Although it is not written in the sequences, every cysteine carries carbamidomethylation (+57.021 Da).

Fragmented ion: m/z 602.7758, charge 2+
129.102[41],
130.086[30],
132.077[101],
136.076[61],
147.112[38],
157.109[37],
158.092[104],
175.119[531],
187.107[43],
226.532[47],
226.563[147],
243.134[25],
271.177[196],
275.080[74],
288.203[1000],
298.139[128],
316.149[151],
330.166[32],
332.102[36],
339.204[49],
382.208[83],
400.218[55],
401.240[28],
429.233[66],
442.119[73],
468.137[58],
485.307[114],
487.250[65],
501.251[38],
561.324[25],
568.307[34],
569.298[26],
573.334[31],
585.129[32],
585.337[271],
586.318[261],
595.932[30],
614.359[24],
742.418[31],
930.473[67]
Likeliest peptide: NCGMQEPLQK (90%)
Monoisotopic mass: 1203.5376 Da; Precursor error: -0.5 ppm; Bond coverage: 4 of 9; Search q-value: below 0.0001; From protein: DUF3798 domain-containing protein (Ferpe_1690, H9UE05); Position in protein: 227-236; Cleavage: one end was not made by the enzyme
Fragment annotation: y1-H2O (129.102), y1-NH3 (130.086), y1 (147.112), b2 (275.080), b3 (332.102), y4 (485.307), y8 (930.473)

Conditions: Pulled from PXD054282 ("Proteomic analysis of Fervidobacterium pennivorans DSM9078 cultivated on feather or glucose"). Sample: Fervidobacterium pennivorans DSM 9078. Experimental condition: strain: DSM 9078; genome: CP003260. The protein sample was treated with trypsin for digestion. The instrument used was Orbitrap Exploris 480.